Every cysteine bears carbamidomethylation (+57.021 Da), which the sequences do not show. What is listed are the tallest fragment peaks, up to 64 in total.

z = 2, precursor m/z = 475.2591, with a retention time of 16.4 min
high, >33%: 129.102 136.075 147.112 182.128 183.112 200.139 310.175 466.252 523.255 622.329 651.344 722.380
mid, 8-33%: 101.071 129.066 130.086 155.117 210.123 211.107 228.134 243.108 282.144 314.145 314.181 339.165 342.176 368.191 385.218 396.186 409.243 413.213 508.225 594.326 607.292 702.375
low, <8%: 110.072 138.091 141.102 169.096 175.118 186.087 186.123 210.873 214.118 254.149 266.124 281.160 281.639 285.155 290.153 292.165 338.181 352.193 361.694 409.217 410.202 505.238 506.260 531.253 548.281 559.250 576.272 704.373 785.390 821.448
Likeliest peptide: QVAGANVYK (confidence 99%)
PTMs: none
Formula: C42H68N12O13
Monoisotopic mass: 948.5029 Da
Precursor mass error: +0.8 ppm
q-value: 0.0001
Measured neutral mass: 948.504 Da
Ions assigned: 147.112 = y1, 310.175 = y2, 409.243 = y3, 594.326 = y5, 651.344 = y6, 722.380 = y7, 361.694 = y7++, 821.448 = y8, 228.134 = b2, 129.102 = y1-H2O, 130.086 = y1-NH3, 292.165 = y2-H2O, 506.260 = y4-NH3, 210.123 = b2-H2O, 211.107 = b2-NH3, 281.160 = b3-H2O, 282.144 = b3-NH3, 338.181 = b4-H2O, 339.165 = b4-NH3, 409.217 = b5-H2O, 410.202 = b5-NH3, 523.255 = b6-H2O, 622.329 = b7-H2O, 785.390 = b8-H2O, 101.071 = a1, 200.139 = a2, 466.252 = p-H2O++, 129.066 = AG internal, 186.087 = AN internal, 186.123 = NV-CO internal, 214.118 = NV internal, 243.108 = GAN internal, 285.155 = ANV internal, 314.145 = AGAN internal, 342.176 = GANV internal, 136.075 = Y immonium

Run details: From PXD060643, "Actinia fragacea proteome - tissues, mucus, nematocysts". Sample organism: Actinia fragacea. Sample conditions: material: nematocysts; extract: SDT buffer protein extract, trypsin digest. Protein cleavage by trypsin. Instrument for these spectra: Q Exactive HF.